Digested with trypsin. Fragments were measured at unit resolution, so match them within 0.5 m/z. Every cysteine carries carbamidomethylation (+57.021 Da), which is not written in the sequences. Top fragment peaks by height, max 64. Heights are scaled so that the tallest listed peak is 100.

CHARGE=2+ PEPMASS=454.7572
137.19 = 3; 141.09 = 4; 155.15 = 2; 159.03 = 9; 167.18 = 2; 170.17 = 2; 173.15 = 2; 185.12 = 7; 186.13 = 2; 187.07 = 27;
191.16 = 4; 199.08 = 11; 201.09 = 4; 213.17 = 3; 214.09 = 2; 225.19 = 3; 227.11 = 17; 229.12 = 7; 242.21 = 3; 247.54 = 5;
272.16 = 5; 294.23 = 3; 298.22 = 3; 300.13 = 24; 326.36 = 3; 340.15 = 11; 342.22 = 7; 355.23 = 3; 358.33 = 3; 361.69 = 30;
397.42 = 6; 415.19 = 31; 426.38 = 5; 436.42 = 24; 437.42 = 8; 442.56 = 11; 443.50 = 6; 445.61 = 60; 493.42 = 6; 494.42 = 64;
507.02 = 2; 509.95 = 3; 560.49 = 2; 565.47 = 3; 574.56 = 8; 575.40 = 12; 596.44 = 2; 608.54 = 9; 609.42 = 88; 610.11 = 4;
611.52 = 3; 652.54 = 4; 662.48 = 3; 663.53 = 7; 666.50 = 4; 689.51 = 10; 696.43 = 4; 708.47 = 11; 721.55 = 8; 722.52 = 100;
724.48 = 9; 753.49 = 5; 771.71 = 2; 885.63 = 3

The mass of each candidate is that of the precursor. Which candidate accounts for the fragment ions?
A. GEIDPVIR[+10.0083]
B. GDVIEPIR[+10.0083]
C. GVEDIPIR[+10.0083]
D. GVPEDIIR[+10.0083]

Result: A, GEIDPVIR[+10.0083]. b and y ions matched to peaks: 14 for A, 7 for B, 5 for C and 5 for D.

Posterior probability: 99%
Peak annotations:
159.03,a2
167.18,y1-H2O
185.12,y1
187.07,b2
272.16,a3
298.22,y2
300.13,b3
361.69,y6(2+)
397.42,y3
415.19,b4
426.38,y7(2+)
445.61,parent-H2O(2+)
494.42,y4
609.42,y5
696.43,a7
722.52,y6
724.48,b7